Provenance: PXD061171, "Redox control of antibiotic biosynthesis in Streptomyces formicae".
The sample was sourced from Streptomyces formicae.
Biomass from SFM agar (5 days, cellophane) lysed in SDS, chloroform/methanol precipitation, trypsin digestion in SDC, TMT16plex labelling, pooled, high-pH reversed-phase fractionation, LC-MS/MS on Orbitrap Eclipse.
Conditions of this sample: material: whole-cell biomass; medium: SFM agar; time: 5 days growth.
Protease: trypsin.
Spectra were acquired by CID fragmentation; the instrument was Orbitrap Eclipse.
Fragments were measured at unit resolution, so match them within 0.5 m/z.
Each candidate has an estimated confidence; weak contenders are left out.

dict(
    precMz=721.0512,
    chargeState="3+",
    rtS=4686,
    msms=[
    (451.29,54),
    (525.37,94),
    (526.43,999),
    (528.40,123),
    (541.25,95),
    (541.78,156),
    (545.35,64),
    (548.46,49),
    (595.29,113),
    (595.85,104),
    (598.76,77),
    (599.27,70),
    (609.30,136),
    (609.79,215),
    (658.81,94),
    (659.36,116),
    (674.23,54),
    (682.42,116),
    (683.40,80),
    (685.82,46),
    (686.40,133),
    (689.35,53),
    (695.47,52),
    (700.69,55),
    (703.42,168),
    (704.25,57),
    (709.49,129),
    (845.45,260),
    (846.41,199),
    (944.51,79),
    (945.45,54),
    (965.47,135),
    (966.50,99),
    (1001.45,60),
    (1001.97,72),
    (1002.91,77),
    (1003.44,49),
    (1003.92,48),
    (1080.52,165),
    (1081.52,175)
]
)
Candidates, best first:
1. [TMTpro]-VVEAFDDHVYHTVIGR: good
Formula: C92[13C]7H150N24[15N]2O28
Monoisotopic mass: 2160.1288 Da
Error: +1.4 ppm
Intensity explained: 36%
Cleavages seen: 7 of 15
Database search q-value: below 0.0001
Precursor neutral mass: 2160.132 Da
Order not fixed by the main ion series: V1-A4, F5-D6, T12-R16
Marked peaks: 545.35 y5, 682.42 y6, 845.45 y7, 944.51 y8, 1081.52 y9, 541.78 y9++, 598.76 y10++, 703.42 b4, 1080.52 b7, 609.79 b8++, 658.81 b9++, 965.47 b6 or b14++, 704.25 b4 13C, 945.45 y8 13C